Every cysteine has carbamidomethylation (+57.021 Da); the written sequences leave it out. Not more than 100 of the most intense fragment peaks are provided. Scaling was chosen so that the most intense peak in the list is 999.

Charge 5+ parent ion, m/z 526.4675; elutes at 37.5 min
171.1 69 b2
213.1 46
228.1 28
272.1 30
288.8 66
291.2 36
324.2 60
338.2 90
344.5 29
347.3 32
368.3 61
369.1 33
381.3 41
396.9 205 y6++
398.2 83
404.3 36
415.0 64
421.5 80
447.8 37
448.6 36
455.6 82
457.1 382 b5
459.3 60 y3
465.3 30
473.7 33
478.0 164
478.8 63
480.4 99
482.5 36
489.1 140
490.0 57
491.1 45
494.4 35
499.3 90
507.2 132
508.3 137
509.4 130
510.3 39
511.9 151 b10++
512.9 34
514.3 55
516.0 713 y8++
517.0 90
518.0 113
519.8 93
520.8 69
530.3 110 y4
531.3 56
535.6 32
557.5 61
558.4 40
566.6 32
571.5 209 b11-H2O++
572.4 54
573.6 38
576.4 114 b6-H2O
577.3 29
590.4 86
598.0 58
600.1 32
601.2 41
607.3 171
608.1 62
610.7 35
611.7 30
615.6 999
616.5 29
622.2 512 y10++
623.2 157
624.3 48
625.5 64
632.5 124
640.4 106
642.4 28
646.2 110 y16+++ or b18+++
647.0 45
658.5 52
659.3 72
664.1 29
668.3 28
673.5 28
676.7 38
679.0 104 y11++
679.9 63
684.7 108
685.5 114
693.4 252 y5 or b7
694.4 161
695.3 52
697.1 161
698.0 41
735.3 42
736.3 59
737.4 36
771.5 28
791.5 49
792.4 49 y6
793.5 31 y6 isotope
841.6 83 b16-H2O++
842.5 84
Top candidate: GLTGQHVDTLHLNPDTHVYAFHR 0.99
Modified residues: none; Bond coverage: 9 of 22; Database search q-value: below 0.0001; Protein match: 1,4-alpha-glucan branching enzyme (L860_03690, A0A9X5R455); Observed mass: 2627.301 Da

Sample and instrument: The sample comes from Cutibacterium granulosum DSM 20700. Digestion was done with trypsin. Spectra were acquired by CID fragmentation; the instrument was Orbitrap Fusion Lumos. MS2 resolution: low (0.5 m/z tolerance).